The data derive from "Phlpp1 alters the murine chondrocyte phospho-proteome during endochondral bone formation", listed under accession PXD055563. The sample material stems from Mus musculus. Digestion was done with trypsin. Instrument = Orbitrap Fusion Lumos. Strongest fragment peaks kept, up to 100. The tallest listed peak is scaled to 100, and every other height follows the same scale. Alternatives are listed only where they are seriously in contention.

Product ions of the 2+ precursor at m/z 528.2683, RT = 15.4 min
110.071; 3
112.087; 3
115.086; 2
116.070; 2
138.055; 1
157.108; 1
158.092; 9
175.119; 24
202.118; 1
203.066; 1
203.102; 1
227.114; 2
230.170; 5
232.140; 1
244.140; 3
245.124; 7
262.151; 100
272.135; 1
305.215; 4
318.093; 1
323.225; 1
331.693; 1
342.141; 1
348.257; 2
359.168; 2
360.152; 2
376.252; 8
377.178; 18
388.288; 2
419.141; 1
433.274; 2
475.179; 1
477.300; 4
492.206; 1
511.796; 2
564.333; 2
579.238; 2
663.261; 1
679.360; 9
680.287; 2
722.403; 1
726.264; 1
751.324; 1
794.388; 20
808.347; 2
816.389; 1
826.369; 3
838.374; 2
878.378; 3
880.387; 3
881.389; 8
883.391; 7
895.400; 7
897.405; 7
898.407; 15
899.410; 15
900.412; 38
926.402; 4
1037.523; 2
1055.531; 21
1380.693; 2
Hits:
* (+304.21)-ATSDDSR [0.99]
Elemental formula: C35[13C]7H71N11[15N]2O18
Monoisotopic mass: 1054.5216 Da
Precursor mass error: +0.5 ppm
Intensity explained: 62%
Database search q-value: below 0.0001
Protein: Erbin (Erbin, Q80TH2)
Organism: Mus musculus
Measured neutral mass: 1054.522 Da
Order taken from the database: none
What each peak is: y1 175.119; y2 262.151; y3 377.178; y4 492.206; y5 579.238; y6 680.287; b1 376.252; b2 477.300; b3 564.333; b4 679.360; b5 794.388; y1-H2O 157.108; y1-NH3 158.092; y2-H2O 244.140; y2-NH3 245.124; y3-H2O 359.168; y3-NH3 360.152; y4-NH3 475.179; y6-NH3 663.261; a1 348.257; precursor 1055.531; int. SD 203.066; int. SDD 318.093; int. TSDD 419.141; immonium R-NH3 112.087; tag ion 305.215